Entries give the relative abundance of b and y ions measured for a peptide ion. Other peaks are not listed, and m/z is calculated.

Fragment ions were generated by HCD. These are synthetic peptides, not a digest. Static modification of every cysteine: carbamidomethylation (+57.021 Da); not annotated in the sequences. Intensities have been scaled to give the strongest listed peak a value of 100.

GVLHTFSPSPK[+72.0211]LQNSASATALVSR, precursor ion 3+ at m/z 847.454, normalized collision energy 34
157.097: 4.7 b2;
175.119: 41.8 y1;
262.151: 19.1 y2;
270.181: 18.7 b3;
361.219: 12.4 y3;
407.240: 16.8 b4;
474.303: 10.4 y4;
508.288: 15.5 b5;
545.341: 14.4 y5;
612.325: 17.4 b11^2;
646.388: 32.7 y6;
655.356: 20.7 b6;
668.867: 5.8 b12^2;
717.425: 36.2 y7;
742.388: 45.2 b7;
804.457: 80.4 y8;
807.944: 11.6 y15^2;
875.495: 60.5 y9;
926.473: 41.3 b9;
962.527: 99.7 y10;
1023.526: 5.1 b10;
1076.569: 100.0 y11;
1204.628: 64.2 y12;
1223.642: 36.5 b11;
1317.712: 33.5 y13;
1336.726: 24.1 b12;
1464.785: 4.8 b13;
1517.828: 4.2 y14

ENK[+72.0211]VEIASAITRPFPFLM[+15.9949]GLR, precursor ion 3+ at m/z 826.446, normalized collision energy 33
175.119: 11.2 y1;
244.093: 4.8 b2;
345.224: 1.9 y3;
444.209: 36.7 b3;
543.277: 4.4 b4;
672.320: 2.4 b5;
675.871: 2.5 y11^2;
732.413: 3.1 y12^2;
767.932: 3.0 y13^2;
811.448: 16.5 y14^2;
846.966: 45.5 y15^2;
849.465: 4.0 y7;
903.508: 37.4 y16^2;
968.030: 100.0 y17^2;
1017.564: 47.6 y18^2;
1093.586: 8.1 y9;
1117.622: 11.7 y19^2

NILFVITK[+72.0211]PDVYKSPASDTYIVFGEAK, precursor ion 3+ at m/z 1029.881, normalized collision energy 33
147.113: 46.9 y1;
218.150: 19.3 y2;
228.134: 100.0 b2;
341.218: 77.6 b3;
404.214: 12.6 y4;
488.287: 29.5 b4;
551.282: 35.1 y5;
587.355: 19.5 b5;
650.351: 20.9 y6;
699.351: 12.2 y13^2;
763.435: 17.3 y7;
1027.546: 20.1 y9;
1194.602: 68.7 y21^2;
1229.605: 27.0 y11;
1300.642: 19.0 y12;
1397.695: 52.0 y13;
1484.727: 27.0 y14

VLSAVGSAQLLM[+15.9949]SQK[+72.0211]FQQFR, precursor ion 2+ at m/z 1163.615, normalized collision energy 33
175.119: 41.6 y1;
213.160: 52.1 b2;
322.187: 30.9 y2;
371.229: 99.8 b4;
450.246: 25.3 y3;
578.305: 42.5 y4;
725.373: 57.4 y5;
925.489: 51.3 y6;
1053.548: 35.9 y7;
1140.580: 100.0 y8;
1287.615: 56.1 y9;
1400.699: 39.1 y10;
1641.842: 21.3 y12;
1856.932: 45.1 y15

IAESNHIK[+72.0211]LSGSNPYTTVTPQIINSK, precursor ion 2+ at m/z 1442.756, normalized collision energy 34
234.145: 15.6 y2;
348.188: 31.2 y3;
461.272: 43.3 y4;
574.356: 20.2 y5;
652.305: 63.8 b6;
765.389: 49.2 b7;
799.467: 100.0 y7;
900.515: 37.5 y8;
965.505: 56.3 b8;
999.583: 9.8 y9;
1078.589: 33.9 b9;
1100.631: 6.1 y10;
1165.621: 6.6 b10;
1309.675: 5.9 b12;
1423.718: 18.0 b13;
1461.795: 8.6 y13

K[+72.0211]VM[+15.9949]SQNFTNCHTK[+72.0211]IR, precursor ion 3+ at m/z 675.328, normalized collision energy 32
175.119: 100.0 y1;
288.203: 18.8 y2;
295.187: 2.7 y4^2;
300.192: 94.7 b2;
363.716: 1.2 y5^2;
447.227: 41.6 b3;
462.218: 15.1 b7^2;
488.319: 39.1 y3;
589.367: 39.5 y4;
624.811: 9.5 y9^2;
662.318: 6.5 b5;
726.426: 25.9 y5;
776.361: 9.6 b6;
862.896: 21.4 y13^2;
868.890: 0.8 b13^2;
1362.658: 1.0 y10

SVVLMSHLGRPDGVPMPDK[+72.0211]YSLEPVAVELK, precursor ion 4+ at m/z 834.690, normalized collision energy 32
147.113: 12.8 y1;
187.108: 11.5 b2;
260.197: 13.7 y2;
286.176: 15.5 b3;
378.237: 16.0 y7^2;
389.239: 11.9 y3;
399.260: 11.2 b4;
488.308: 12.1 y4;
499.300: 0.5 y9^2;
540.803: 2.0 b10^2;
559.345: 16.7 y5;
559.625: 0.8 b16^3;
617.333: 1.1 b6;
624.348: 0.3 y11^2;
646.843: 3.9 b12^2;
658.413: 4.3 y6;
675.353: 4.0 b13^2;
697.024: 0.7 b19^3;
724.888: 27.0 b14^2;
751.378: 1.7 b20^3;
754.392: 4.7 b7;
755.466: 100.0 y7;
773.414: 6.0 b15^2;
780.389: 3.9 b21^3;
781.919: 0.1 y13^2;
830.446: 1.7 y14^2;
838.934: 43.9 b16^2;
867.476: 8.8 b8;
884.509: 29.0 y8;
887.461: 2.9 b17^2;
895.966: 2.0 y15^2;
924.497: 3.3 b9;
944.492: 0.7 y16^2;
944.974: 30.8 b18^2;
983.173: 0.4 b27^3;
997.593: 14.5 y9;
1045.032: 29.0 b19^2;
1080.598: 9.7 b10;
1084.625: 30.5 y10;
1126.564: 5.8 b20^2;
1128.577: 1.7 y20^2;
1170.080: 6.3 b21^2;
1226.622: 0.3 b22^2;
1247.688: 11.2 y11;
1291.143: 3.3 b23^2;
1349.699: 1.1 b13;
1424.722: 0.5 b26^2;
1447.804: 0.5 y12;
1448.768: 10.7 b14;
1562.831: 0.1 y13;
1676.861: 2.2 b16;
1887.977: 0.3 y16

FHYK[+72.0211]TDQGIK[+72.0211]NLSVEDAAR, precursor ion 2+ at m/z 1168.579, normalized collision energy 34
175.119: 32.2 y1;
285.135: 100.0 b2;
317.193: 41.1 y3;
448.198: 55.2 b3;
747.363: 30.8 y7;
860.447: 15.8 y8;
974.490: 19.9 y9;
1174.606: 21.0 y10;
1344.712: 17.6 y12;
1587.797: 13.8 y14;
1589.796: 15.5 b12

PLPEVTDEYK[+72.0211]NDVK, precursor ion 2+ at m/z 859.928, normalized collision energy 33
147.113: 22.3 y1;
211.144: 33.7 b2;
246.181: 27.5 y2;
361.208: 8.9 y3;
437.239: 6.6 b4;
475.251: 20.5 y4;
536.308: 4.6 b5;
675.367: 27.4 y5;
737.341: 2.5 b12^2;
754.859: 53.4 y12^2;
811.401: 4.1 y13^2;
838.430: 24.9 y6;
967.473: 26.5 y7;
1044.488: 3.7 b9;
1082.500: 48.6 y8;
1183.548: 100.0 y9;
1282.616: 72.8 y10;
1411.659: 26.2 y11;
1508.712: 63.8 y12

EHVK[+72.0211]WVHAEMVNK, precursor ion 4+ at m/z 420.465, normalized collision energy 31
147.113: 50.9 y1;
180.616: 1.3 y3^2;
261.156: 100.0 y2;
267.109: 42.9 b2;
283.650: 4.0 b4^2;
330.171: 2.5 b7^3;
360.224: 45.8 y3;
366.177: 40.3 b3;
376.690: 1.6 b5^2;
414.705: 50.7 y7^2;
438.561: 3.0 y10^3;
464.239: 37.5 y8^2;
491.265: 15.8 y4;
494.754: 12.1 b7^2;
517.270: 4.6 y12^3;
530.272: 26.2 b8^2;
557.279: 26.4 y9^2;
566.293: 10.0 b4;
594.793: 31.0 b9^2;
620.307: 6.1 y5;
657.337: 2.7 y10^2;
660.314: 3.7 b10^2;
691.344: 16.4 y6;
752.373: 2.4 b5;
828.403: 9.7 y7;
851.441: 3.1 b6;
927.472: 3.7 y8;
1188.580: 1.3 b9